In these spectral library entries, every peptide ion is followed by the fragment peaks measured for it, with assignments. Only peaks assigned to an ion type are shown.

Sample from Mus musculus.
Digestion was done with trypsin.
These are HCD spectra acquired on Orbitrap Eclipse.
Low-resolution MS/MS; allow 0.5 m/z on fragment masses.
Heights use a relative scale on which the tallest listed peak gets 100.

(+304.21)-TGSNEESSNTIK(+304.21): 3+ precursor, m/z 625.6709
397.51 22 b5(2+)
406.35 12 b1
451.39 100 y1
452.41 20 y1 isotope
461.79 11 b6(2+)
463.34 12 b2
505.61 5 b7(2+)
532.42 9 b3-H2O
550.45 15 b3
564.58 44 y2
565.62 9 y2 isotope
647.65 13 y3-H2O or b10-H2O(2+)
664.47 30 b4
665.75 30 y3
779.86 8 y4
793.60 34 b5
849.64 5 y5-NH3
922.72 25 b6
923.65 9 b6 isotope
1009.69 12 b7
1010.80 6 b7 isotope
1078.75 5 b8-H2O
1096.72 9 b8
Estimated confidence: 99%

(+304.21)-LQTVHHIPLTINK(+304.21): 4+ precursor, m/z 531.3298
418.41 12 b1
442.46 22 b5(2+)
451.36 32 y1
452.33 5 y1 isotope
511.00 69 b6(2+)
548.56 9 y2-NH3
565.53 46 y2
566.51 7 y2 isotope
567.47 100 b7(2+)
619.62 6 a3
672.64 21 b9(2+)
678.60 8 y3
714.04 24 b10-H2O(2+)
746.56 7 b4
883.75 24 b5
Estimated confidence: 99%

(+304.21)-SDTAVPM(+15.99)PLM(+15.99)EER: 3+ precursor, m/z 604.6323
304.28 10 y2
392.34 11 b1
395.98 10 y6(2+)
438.29 5 b6(2+)
507.41 14 b2
518.09 32 y8(2+)
562.37 9 y4-H2O
590.41 15 b3-H2O
608.49 33 b3
609.52 5 b3 isotope
651.46 16 a4
661.53 7 b4-H2O
679.55 100 b4
680.69 21 b4 isotope
778.56 45 b5
779.65 18 b5 isotope
790.48 45 y6
791.59 28 y6 isotope
1034.66 11 y8
1035.71 9 y8 isotope
Estimated confidence: 95%

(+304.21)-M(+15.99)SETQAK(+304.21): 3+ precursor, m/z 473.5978
433.51 6 y1-H2O
440.97 9 y5(2+)
451.38 93 y1
504.55 9 y2-H2O
511.46 7 a2
522.61 100 y2
539.37 35 b2
650.58 20 y3
668.45 36 b3
751.71 8 y4
769.38 17 b4
897.41 7 b5
Estimated confidence: 99%

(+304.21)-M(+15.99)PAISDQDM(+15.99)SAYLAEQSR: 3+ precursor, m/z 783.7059
262.18 11 y2
373.26 10 y3-NH3
390.29 15 y3
452.29 100 b1
453.36 11 b1 isotope
519.33 27 y4
590.62 82 y5
620.50 46 b3
621.63 12 b3 isotope
698.05 8 b10-H2O(2+)
703.75 74 y6
733.66 92 b4
734.73 21 b4 isotope
820.57 20 b5
866.60 68 y7
867.47 23 y7 isotope
871.71 9 b13-H2O(2+)
935.80 22 b6
937.75 38 y8
938.76 22 y8 isotope
1024.70 44 y9
1025.72 27 y9 isotope
1063.69 17 b7
1064.75 14 b7 isotope
1286.79 9 y11
Estimated confidence: 99%

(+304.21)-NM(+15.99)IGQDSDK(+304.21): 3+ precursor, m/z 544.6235
283.84 52 y2(2+) or b2(2+)
368.80 6 b4(2+)
419.35 51 b1
420.27 9 b1 isotope
439.81 10 y5-H2O(2+)
451.41 56 y1
452.54 6 y1 isotope
548.47 19 y2-H2O or b2-H2O
566.45 100 y2 or b2
651.60 11 a3
653.44 27 y3
679.51 21 b3
736.59 32 b4
750.48 8 y4-H2O
768.56 32 y4
953.65 10 y6
Estimated confidence: 99%